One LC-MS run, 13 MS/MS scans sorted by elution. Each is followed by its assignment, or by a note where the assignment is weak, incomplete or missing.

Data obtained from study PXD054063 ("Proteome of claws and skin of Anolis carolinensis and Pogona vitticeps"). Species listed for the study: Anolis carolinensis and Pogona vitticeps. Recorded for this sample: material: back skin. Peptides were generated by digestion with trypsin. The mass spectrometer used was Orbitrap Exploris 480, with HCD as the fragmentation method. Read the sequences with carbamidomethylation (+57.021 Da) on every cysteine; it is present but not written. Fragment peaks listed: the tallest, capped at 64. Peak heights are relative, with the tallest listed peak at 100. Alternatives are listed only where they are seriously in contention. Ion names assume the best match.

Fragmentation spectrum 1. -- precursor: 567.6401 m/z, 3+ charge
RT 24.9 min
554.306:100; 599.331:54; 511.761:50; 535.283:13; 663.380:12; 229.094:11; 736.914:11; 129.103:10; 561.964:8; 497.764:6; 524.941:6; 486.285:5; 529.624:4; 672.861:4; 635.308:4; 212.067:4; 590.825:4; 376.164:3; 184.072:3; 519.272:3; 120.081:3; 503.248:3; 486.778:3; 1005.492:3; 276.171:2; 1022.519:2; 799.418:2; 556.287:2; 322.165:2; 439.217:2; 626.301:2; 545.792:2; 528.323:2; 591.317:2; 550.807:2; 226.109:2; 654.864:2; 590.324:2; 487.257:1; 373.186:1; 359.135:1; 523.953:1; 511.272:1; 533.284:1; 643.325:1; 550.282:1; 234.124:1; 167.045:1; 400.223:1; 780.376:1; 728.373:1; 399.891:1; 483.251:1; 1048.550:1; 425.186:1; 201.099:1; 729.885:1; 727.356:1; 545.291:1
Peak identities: 528.323 = y5, 486.285 = y9²⁺, 550.807 = y10²⁺ +E, 599.331 = y11²⁺ +P, 663.380 = y12²⁺ +K, 736.914 = y13²⁺ +F, 529.624 = y14³⁺ +N, 229.094 = b2 +NN, 376.164 = b3 +F, 129.103 = y1-H2O, 590.324 = y11-H2O²⁺, 590.825 = y11-NH3²⁺, 654.864 = y12-NH3²⁺, 212.067 = b2-NH3, 359.135 = b3-NH3, 201.099 = a2, 561.964 = precursor-NH3³⁺, 120.081 = imm(F)
Peptide: NNFKPEVGMRPGARK (confidence 90%)
Elemental formula: C73H121N25O20S; Source protein: Collagen alpha-1(XII) chain isoform X1 (COL12A1, A0ABM5GDJ7); Species: Pogona vitticeps; Neutral mass: 1699.898 Da

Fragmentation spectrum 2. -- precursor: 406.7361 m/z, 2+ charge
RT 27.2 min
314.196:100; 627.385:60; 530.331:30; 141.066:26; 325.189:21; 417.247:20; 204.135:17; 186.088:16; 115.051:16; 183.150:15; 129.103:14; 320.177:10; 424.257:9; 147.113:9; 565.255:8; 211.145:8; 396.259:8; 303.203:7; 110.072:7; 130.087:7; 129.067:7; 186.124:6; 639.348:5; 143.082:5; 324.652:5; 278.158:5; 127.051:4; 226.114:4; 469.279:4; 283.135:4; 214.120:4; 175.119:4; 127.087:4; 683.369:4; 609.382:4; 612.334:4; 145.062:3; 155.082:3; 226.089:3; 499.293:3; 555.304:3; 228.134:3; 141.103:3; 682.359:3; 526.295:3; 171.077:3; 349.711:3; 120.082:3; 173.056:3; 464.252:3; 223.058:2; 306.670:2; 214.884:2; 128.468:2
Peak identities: 147.113 = y1 +K, 204.135 = y2 +G, 303.203 = y3 +V, 417.247 = y4 +N, 530.331 = y5 +L, 627.385 = y6 +P, 314.196 = y6²⁺, 349.711 = y7²⁺ +A, 115.051 = b2 +GG, 186.088 = b3 +A, 129.103 = y1-H2O, 130.087 = y1-NH3, 186.124 = y2-H2O, 129.067 = GA internal, 183.150 = PL-CO internal, 211.145 = PL internal, 214.120 = NV internal, 228.134 = LN internal, 325.189 = PLN internal, 424.257 = PLNV internal
Peptide: GGAPLNVGK (confidence 99%)
Elemental formula: C35H61N11O11; Source protein: Collagen alpha-3(VI) chain isoform X2 (COL6A3, A0A6J0UD58); Species: Pogona vitticeps; Neutral mass: 811.458 Da

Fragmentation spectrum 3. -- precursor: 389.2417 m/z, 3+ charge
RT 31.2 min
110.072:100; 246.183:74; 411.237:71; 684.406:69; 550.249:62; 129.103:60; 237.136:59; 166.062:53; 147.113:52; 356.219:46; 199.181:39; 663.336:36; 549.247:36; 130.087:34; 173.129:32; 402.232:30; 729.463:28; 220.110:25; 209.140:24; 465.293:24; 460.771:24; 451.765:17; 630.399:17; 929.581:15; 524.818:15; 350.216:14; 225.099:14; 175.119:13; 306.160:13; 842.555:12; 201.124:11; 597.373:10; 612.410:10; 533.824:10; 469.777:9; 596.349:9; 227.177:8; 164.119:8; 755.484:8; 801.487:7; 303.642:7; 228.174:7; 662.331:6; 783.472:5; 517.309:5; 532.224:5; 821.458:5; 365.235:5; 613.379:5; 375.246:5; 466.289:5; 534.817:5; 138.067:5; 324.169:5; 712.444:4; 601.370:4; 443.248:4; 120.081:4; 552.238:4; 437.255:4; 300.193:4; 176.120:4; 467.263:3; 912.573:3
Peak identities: 147.113 = y1 +K, 246.183 = y2 +V, 517.309 = y4 +RD, 630.399 = y5 +L, 729.463 = y6 +V, 365.235 = y6²⁺, 842.555 = y7 +L, 929.581 = y8 +S, 465.293 = y8²⁺, 533.824 = y9²⁺ +H, 356.219 = y9³⁺, 237.136 = b2 +VH, 324.169 = b3 +S, 437.255 = b4 +L, 460.771 = b8²⁺, 129.103 = y1-H2O, 130.087 = y1-NH3, 712.444 = y6-NH3, 524.818 = y9-H2O²⁺, 306.160 = b3-H2O, 451.765 = b8-H2O²⁺, 209.140 = a2, 173.129 = SL-CO internal, 201.124 = SL internal, 225.099 = HS internal, 300.193 = SLV internal, 110.072 = imm(H)
Peptide: VHSLVLRDVK (confidence 99%)
Elemental formula: C52H92N16O14; Source protein: Titin (TTN, A0ABM5EUM0); Species: Pogona vitticeps; Neutral mass: 1164.703 Da

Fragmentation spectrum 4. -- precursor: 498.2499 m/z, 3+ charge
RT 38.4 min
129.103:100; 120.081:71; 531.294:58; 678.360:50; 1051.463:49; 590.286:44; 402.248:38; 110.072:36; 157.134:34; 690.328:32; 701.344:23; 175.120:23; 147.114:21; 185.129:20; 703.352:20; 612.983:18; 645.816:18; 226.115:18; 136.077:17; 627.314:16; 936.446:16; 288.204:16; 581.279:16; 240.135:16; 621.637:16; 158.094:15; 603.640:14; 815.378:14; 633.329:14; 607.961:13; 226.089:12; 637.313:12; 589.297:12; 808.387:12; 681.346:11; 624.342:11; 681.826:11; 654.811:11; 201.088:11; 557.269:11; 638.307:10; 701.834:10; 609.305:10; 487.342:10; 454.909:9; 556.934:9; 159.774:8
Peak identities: 175.120 = y1 +R, 288.204 = y2 +L, 402.248 = y3 +N, 531.294 = y4 +E, 678.360 = y5 +F, 936.446 = y7 +EE, 590.286 = y9²⁺ +KD, 654.811 = y10²⁺ +E, 690.328 = y11²⁺ +A, 185.129 = b2 +LA, 815.378 = b7, 158.094 = y1-NH3, 581.279 = y9-H2O²⁺, 157.134 = a2, 201.088 = AE internal, 120.081 = imm(F)
Peptide: LAEKDEEFENLR (confidence 99%)
Elemental formula: C64H101N17O24; Neutral mass: 1491.728 Da

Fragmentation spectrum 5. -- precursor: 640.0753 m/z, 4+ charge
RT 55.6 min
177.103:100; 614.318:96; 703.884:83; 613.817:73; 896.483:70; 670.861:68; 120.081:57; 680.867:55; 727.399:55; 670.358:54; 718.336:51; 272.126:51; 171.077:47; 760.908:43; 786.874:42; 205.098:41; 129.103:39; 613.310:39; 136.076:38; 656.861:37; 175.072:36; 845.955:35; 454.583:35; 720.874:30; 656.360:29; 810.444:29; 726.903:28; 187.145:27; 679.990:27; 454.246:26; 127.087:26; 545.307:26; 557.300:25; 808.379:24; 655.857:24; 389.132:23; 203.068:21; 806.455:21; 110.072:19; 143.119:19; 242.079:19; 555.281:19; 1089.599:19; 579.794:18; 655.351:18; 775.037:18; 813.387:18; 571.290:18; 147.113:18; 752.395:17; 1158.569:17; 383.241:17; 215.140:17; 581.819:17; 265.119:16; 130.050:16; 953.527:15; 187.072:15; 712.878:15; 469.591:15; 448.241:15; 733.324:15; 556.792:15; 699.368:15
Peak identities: 147.113 = y1 +K, 383.241 = y3 +HV, 581.819 = y10²⁺, 655.351 = y11²⁺ +F, 703.884 = y12²⁺ +P, 469.591 = y12³⁺, 760.908 = y13²⁺ +N, 810.444 = y14²⁺ +V, 845.955 = y15²⁺ +A, 896.483 = y16²⁺ +T, 203.068 = b2 +DS, 389.132 = b4 +GE, 129.103 = y1-H2O, 752.395 = y13-NH3²⁺, 242.079 = b3-H2O, 175.072 = a2, 110.072 = imm(H), 120.081 = imm(F), 136.076 = imm(Y), 655.857 = y11²⁺+i, 656.360 = y11²⁺+2i, 656.861 = y11²⁺+3i
Peptide: DSGEYTITAVNPFGTKQEHVHVK (confidence 99%)
Elemental formula: C113H173N31O37; Source protein: Titin (TTN, A0ABM5EUM0); Species: Pogona vitticeps; Neutral mass: 2556.272 Da

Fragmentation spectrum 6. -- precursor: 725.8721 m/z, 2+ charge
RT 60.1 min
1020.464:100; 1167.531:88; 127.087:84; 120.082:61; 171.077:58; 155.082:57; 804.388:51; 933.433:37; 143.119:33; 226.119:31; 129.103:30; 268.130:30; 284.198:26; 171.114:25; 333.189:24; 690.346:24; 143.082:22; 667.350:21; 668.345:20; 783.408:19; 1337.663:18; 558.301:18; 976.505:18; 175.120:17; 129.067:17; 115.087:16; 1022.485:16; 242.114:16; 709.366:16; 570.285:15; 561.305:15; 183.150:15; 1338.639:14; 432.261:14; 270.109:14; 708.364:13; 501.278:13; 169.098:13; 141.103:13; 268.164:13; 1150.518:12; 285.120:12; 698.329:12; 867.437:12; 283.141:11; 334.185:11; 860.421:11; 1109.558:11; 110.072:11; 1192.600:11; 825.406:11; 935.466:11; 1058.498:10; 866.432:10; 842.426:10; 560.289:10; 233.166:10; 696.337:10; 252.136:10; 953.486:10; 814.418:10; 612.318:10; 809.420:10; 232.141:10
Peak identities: 175.120 = y1 +R, 232.141 = y2 +G, 333.189 = y3 +T, 432.261 = y4 +V, 561.305 = y5 +E, 690.346 = y6 +E, 804.388 = y7 +N, 933.433 = y8 +E, 1020.464 = y9 +S, 1167.531 = y10 +F, 171.114 = b2 +IG, 284.198 = b3 +I, 143.119 = a2, 120.082 = imm(F)
Peptide: IGIFSENEEVTGR (confidence 90%)
Elemental formula: C62H99N17O23; Source protein: Calcium-transporting ATPase (ATP2A1, A0ABM5GSL3); Species: Pogona vitticeps; Neutral mass: 1449.730 Da

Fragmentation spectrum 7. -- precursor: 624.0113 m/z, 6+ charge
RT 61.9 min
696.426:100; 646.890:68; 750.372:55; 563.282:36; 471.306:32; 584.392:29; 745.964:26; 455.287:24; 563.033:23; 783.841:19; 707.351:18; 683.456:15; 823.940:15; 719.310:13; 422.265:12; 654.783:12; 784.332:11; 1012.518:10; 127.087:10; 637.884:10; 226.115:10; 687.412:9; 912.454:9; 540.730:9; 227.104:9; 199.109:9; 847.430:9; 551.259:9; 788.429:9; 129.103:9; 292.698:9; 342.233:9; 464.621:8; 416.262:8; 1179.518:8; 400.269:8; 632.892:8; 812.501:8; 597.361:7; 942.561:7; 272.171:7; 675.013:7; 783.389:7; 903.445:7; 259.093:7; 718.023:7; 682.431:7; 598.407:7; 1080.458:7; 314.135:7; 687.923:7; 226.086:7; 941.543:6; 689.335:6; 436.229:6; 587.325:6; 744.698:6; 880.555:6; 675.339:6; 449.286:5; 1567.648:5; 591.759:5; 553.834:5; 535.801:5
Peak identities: 272.171 = y2 +PR, 400.269 = y3 +K, 471.306 = y4 +A, 584.392 = y5 +I, 292.698 = y5²⁺, 683.456 = y6 +V, 342.233 = y6²⁺, 812.501 = y7 +E, 941.543 = y8 +E, 535.801 = y9²⁺ +E, 847.430 = y14²⁺, 675.013 = y17³⁺ +SIE, 718.023 = y18³⁺ +E, 750.372 = y19³⁺ +P, 783.389 = y20³⁺ +V, 598.407 = b5, 553.834 = b10²⁺, 597.361 = b11²⁺ +S, 646.890 = b12²⁺ +V, 696.426 = b13²⁺ +V, 464.621 = b13³⁺, 745.964 = b14²⁺ +V, 903.445 = y15-NH3²⁺, 127.087 = b2-NH3²⁺, 637.884 = b12-H2O²⁺, 687.412 = b13-H2O²⁺, 687.923 = b13-NH3²⁺, 199.109 = PE-CO internal, 227.104 = PE internal, 259.093 = EE internal, 314.135 = PES internal
Peptide: IRVTKPGKPESVVVPESIEHEEEVEEEVIAKPR (confidence 99%)
Elemental formula: C164H272N44O55; Source protein: Titin (TTN, A0ABM5EUM0); Species: Pogona vitticeps; Neutral mass: 3738.024 Da

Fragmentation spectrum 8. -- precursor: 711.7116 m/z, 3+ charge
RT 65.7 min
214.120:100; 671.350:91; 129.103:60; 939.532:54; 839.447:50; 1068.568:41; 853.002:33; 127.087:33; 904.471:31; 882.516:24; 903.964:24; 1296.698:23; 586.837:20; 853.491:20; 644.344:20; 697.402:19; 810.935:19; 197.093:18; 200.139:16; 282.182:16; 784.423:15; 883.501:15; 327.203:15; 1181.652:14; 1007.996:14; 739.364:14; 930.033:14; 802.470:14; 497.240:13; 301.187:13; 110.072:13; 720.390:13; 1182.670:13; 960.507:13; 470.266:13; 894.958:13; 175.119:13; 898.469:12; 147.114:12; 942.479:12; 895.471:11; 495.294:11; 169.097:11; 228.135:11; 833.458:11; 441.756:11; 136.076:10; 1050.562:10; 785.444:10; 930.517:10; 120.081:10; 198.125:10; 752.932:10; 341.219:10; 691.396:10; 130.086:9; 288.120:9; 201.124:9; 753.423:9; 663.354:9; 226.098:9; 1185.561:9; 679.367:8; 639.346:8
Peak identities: 147.114 = y1 +K, 301.187 = y3 +GP, 785.444 = y8, 882.516 = y9 +P, 441.756 = y9²⁺, 939.532 = y10 +G, 470.266 = y10²⁺, 1068.568 = y11 +E, 1181.652 = y12 +I, 810.935 = y16²⁺, 839.447 = y17²⁺ +G, 903.964 = y18²⁺ +E, 960.507 = y19²⁺ +I, 214.120 = b2 +VN, 327.203 = b3 +I, 129.103 = y1-H2O, 130.086 = y1-NH3, 1050.562 = y11-H2O, 894.958 = y18-H2O²⁺, 197.093 = b2-NH3, 200.139 = NI-CO internal, 228.135 = NI internal, 904.471 = y18²⁺+i
Peptide: VNIEGPNLDIEGPGGELKGPK (confidence 99%)
Elemental formula: C93H153N25O32; Source protein: Neuroblast differentiation-associated protein AHNAK (AHNAK, A0ABM5F573); Species: Pogona vitticeps; Neutral mass: 2132.113 Da

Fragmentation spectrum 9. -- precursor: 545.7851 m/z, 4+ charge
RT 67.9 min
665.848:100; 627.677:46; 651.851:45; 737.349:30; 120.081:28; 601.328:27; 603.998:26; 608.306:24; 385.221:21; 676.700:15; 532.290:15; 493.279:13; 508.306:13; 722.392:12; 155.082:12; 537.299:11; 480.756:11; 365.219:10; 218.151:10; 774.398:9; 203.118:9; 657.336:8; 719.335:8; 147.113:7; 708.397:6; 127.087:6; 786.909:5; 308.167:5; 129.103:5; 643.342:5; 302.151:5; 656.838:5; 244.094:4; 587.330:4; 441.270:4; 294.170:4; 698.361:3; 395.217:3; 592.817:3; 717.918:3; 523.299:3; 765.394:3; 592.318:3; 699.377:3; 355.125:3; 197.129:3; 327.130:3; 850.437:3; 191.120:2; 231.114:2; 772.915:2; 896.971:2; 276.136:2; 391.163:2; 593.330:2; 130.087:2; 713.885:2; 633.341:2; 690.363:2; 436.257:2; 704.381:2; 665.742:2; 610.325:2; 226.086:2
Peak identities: 147.113 = y1 +K, 218.151 = y2 +A, 365.219 = y3 +F, 436.257 = y4 +A, 493.279 = y5 +G, 608.306 = y6 +D, 737.349 = y7 +E, 850.437 = y8 +I, 774.398 = y14²⁺, 385.221 = b3 +RID, 532.290 = b4 +F, 633.341 = b5 +T, 690.363 = b6 +G, 480.756 = b8²⁺ +NR, 537.299 = b9²⁺ +I, 601.328 = b10²⁺ +Q, 665.848 = b11²⁺ +E, 722.392 = b12²⁺ +I, 786.909 = b13²⁺ +E, 129.103 = y1-H2O, 130.087 = y1-NH3, 719.335 = y7-H2O, 765.394 = y14-H2O²⁺, 127.087 = b2-NH3²⁺, 308.167 = b5-H2O²⁺, 592.318 = b10-H2O²⁺, 592.817 = b10-NH3²⁺, 656.838 = b11-H2O²⁺, 657.336 = b11-NH3²⁺, 713.885 = b12-NH3²⁺, 244.094 = DGA internal, 276.136 = GAF internal, 391.163 = DGAF internal, 120.081 = imm(F)
Peptide: RIDFTGNRIQEIEDGAFAK (confidence 99%)
Elemental formula: C95H150N28O31; Source protein: Mimecan (OGN, A0A6J0UNM0); Species: Pogona vitticeps; Neutral mass: 2179.111 Da

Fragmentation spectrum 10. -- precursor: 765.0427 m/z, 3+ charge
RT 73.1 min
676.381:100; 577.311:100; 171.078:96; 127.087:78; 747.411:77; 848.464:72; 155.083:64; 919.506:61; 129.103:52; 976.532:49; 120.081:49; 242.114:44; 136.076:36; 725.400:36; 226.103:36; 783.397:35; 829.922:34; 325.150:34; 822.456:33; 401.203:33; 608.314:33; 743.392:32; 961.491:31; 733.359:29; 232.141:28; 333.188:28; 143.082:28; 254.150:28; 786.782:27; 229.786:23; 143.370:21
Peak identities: 232.141 = y2 +GR, 333.188 = y3 +T, 577.311 = y5 +MI, 676.381 = y6 +V, 747.411 = y7 +A, 848.464 = y8 +T, 919.506 = y9 +A, 401.203 = b4, 254.150 = b3-H2O
Peptide: ASLEVNEEGSEASAATAVMITGR (confidence 90%)
Elemental formula: C93H157N27O38S; Source protein: Antithrombin-III (SERPINC1, A0A6J0U0K6); Species: Pogona vitticeps; Neutral mass: 2292.106 Da

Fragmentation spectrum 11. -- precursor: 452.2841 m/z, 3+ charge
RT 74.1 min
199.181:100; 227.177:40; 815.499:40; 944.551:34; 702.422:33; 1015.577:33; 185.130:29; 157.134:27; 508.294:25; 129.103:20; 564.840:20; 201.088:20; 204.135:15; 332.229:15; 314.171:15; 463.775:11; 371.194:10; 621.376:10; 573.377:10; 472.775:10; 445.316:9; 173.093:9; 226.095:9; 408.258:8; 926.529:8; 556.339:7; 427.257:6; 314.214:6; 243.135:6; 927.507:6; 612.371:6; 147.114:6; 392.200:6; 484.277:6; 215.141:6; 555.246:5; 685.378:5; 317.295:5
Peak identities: 147.114 = y1 +K, 204.135 = y2 +G, 332.229 = y3 +K, 445.316 = y4 +L, 573.377 = y5 +Q, 702.422 = y6 +E, 815.499 = y7 +L, 408.258 = y7²⁺, 944.551 = y8 +E, 472.775 = y8²⁺, 1015.577 = y9 +A, 508.294 = y9²⁺, 564.840 = y10²⁺ +L, 621.376 = y11²⁺ +L, 227.177 = b2 +IL, 129.103 = y1-H2O, 556.339 = y5-NH3, 685.378 = y6-NH3, 926.529 = y8-H2O, 927.507 = y8-NH3, 463.775 = y8-H2O²⁺, 612.371 = y11-H2O²⁺, 199.181 = a2, 157.134 = LA-CO internal, 173.093 = AE-CO internal, 185.130 = LA internal, 201.088 = AE internal, 215.141 = EL-CO internal, 243.135 = EL internal, 314.171 = LAE internal, 371.194 = LEQ internal, 427.257 = LLAE internal, 484.277 = LEQL internal
Peptide: ILLAELEQLKGK (confidence 99%)
Elemental formula: C62H111N15O18; Source protein: Vimentin (VIM, A0A6J0UNM8); Species: Pogona vitticeps; Neutral mass: 1353.830 Da

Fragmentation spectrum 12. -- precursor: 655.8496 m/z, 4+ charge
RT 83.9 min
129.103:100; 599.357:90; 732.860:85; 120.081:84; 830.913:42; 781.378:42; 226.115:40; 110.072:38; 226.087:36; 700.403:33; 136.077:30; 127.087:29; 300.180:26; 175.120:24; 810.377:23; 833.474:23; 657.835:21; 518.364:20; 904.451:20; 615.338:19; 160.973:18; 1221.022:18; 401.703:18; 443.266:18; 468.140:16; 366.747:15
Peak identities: 175.120 = y1 +R, 599.357 = y5, 300.180 = y5²⁺, 700.403 = y6 +T, 732.860 = b12²⁺, 781.378 = b13²⁺ +P, 830.913 = b14²⁺ +V, 904.451 = b15²⁺ +F, 110.072 = imm(H), 120.081 = imm(F), 136.077 = imm(Y)
Peptide: KLNYKEHDFSMAPVFITPLVDR (confidence 90%)
Elemental formula: C121H186N30O33S; Source protein: Myosin-binding protein C, fast-type isoform X1 (MYBPC2, A0A6J0UT60); Species: Pogona vitticeps; Neutral mass: 2619.369 Da

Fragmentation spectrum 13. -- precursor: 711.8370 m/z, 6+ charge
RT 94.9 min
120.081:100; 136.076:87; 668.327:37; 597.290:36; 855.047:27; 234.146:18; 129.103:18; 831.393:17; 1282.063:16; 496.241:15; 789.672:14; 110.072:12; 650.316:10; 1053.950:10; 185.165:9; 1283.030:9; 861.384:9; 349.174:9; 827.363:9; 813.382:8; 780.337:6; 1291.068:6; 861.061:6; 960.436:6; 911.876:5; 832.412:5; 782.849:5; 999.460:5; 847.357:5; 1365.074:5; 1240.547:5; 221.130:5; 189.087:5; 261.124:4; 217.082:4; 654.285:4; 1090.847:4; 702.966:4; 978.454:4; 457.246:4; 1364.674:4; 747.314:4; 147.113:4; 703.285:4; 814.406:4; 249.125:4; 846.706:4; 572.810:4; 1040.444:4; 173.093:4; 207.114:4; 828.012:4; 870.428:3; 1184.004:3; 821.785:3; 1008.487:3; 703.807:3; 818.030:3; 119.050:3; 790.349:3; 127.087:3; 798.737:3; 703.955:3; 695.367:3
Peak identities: 147.113 = y1 +K, 234.146 = y2 +S, 349.174 = y3 +D, 496.241 = y4 +F, 597.290 = y5 +T, 668.327 = y6 +A, 831.393 = y7 +Y, 978.454 = y8 +F, 129.103 = y1-H2O, 650.316 = y6-H2O, 813.382 = y7-H2O, 185.165 = a2, 173.093 = AT internal, 189.087 = SE-CO internal, 217.082 = SE internal, 221.130 = TF-CO internal, 249.125 = TF internal, 261.124 = PY internal, 110.072 = imm(H), 120.081 = imm(F), 136.076 = imm(Y)
Peptide: VIGYFKSEDSEHFKAFEDAAEEFHPYITFYATFDSK (confidence 60%)
Neutral mass: 4264.978 Da